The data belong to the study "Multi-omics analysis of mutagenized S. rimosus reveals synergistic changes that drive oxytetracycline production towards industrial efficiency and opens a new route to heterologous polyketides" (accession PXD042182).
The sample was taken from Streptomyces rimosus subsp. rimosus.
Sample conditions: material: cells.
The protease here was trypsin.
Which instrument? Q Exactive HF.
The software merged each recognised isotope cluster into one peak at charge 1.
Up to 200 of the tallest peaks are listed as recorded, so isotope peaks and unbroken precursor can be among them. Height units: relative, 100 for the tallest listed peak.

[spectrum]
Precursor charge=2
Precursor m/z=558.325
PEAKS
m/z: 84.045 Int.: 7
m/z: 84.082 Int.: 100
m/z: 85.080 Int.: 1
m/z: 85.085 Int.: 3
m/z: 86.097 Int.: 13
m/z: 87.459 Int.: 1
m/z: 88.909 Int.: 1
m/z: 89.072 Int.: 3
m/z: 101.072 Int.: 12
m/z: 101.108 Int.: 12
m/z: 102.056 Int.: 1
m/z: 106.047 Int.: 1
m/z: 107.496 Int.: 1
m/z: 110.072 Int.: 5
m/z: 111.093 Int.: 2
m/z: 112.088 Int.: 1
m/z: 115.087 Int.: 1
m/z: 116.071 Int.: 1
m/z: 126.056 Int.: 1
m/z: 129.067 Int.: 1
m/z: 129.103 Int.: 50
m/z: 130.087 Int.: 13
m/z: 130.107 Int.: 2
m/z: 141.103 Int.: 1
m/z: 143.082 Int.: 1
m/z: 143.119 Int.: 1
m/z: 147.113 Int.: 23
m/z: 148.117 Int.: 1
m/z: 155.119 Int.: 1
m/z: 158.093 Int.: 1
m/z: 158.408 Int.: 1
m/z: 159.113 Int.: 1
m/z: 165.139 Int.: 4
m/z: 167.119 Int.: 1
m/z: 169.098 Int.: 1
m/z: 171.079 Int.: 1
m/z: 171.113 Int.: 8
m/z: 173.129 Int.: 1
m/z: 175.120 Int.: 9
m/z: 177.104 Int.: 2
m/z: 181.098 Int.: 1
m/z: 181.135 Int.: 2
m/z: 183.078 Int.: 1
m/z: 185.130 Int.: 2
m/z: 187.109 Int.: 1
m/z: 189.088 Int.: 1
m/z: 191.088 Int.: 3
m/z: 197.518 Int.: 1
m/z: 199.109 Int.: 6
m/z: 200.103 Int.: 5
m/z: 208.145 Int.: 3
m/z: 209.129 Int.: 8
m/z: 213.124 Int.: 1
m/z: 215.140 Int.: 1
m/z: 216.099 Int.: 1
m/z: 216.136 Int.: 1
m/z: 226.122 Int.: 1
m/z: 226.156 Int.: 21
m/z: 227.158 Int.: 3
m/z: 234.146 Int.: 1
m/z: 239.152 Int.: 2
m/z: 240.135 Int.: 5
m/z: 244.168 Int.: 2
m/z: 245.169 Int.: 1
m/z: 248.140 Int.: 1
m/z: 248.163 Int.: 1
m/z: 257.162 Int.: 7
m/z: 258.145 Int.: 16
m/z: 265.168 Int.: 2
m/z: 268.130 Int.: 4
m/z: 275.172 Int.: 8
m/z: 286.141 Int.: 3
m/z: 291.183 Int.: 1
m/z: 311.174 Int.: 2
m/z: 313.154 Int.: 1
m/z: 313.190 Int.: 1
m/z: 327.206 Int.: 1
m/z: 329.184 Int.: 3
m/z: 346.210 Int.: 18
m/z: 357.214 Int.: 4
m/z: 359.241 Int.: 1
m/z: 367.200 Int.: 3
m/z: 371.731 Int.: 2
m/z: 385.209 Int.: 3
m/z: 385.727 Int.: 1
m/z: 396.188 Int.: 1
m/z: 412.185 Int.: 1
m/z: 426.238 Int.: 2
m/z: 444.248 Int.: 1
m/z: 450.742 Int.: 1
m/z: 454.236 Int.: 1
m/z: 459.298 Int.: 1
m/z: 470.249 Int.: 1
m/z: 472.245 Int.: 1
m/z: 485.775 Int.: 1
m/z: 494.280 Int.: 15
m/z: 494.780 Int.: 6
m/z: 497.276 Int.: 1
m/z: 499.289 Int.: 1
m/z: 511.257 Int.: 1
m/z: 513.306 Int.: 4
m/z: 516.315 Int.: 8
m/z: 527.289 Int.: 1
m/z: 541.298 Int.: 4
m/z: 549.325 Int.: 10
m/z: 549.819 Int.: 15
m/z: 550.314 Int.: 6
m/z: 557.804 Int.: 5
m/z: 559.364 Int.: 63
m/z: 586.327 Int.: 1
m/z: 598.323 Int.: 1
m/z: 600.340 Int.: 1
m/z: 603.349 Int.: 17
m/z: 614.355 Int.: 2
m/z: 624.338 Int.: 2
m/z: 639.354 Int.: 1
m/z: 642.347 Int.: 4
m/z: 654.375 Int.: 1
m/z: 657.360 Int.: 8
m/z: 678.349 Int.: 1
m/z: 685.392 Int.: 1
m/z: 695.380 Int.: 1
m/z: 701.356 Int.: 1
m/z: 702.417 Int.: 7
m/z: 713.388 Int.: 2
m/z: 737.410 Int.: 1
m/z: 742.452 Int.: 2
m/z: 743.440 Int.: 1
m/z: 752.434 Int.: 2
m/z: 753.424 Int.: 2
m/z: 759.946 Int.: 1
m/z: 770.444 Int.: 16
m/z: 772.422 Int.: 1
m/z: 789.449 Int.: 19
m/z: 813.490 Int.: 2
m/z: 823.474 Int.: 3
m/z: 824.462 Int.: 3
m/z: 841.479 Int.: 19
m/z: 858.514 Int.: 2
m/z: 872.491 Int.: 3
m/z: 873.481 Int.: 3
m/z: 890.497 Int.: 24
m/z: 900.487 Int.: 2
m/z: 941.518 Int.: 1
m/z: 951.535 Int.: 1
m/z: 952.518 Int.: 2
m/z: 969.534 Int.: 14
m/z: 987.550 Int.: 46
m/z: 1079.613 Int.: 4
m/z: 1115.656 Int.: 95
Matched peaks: 84.045 imm Q-17 | 84.082 imm K-17 | 85.085 imm K-17 iso1 | 86.097 imm L/I | 101.072 imm Q | 101.108 a1 | 129.103 y1-18 | 130.087 y1-17 | 130.107 y1-18 iso1 | 143.119 int(GI-28) | 147.113 y1 | 148.117 y1 iso1 | 159.113 int(SV-28) | 169.098 int(SV-18) | 171.079 int(TS-18) | 171.113 int(GI) | 181.098 int(PT-18) | 185.130 int(IA) | 187.109 int(SV) | 189.088 int(TS) | 199.109 int(PT) | 200.103 int(AQ) | 208.145 b2-18 | 209.129 b2-17 | 226.156 b2 | 227.158 b2 iso1 | 257.162 y2-18 | 258.145 y2-17 | 268.130 int(PTS-18) | 275.172 y2 | 286.141 int(PTS) | 313.190 int(IAQ) | 327.206 b3 | 329.184 b7^2 | 346.210 y3 | 357.214 int(VSGI) | 385.209 int(PTSV) | 385.727 b8^2 | 459.298 y4 | 472.245 int(PTSVS) | 494.280 y10^2 | 494.780 y10^2 iso1 | 499.289 y5-17 | 513.306 b5 | 516.315 y5 | 549.325 p-18^2 | 549.819 p-17^2 | 586.327 y6-17 | 600.340 b6 | 603.349 y6 | 639.354 b7-18 | 657.360 b7 | 685.392 y7-17 | 702.417 y7 | 742.452 a8 | 752.434 b8-18 | 753.424 b8-17 | 770.444 b8 | 772.422 y8-17 | 789.449 y8 | 813.490 a9 | 823.474 b9-18 | 824.462 b9-17 | 841.479 b9 | 872.491 y9-18 | 890.497 y9 | 951.535 b10-18 | 952.518 b10-17 | 969.534 b10 | 987.550 y10
Potential peptides: {"KPTSVSGIAQK": 0.99}
Formula: C48H86N14O16
Theoretical neutral mass: 1114.6346 Da
Explained intensity: 69%
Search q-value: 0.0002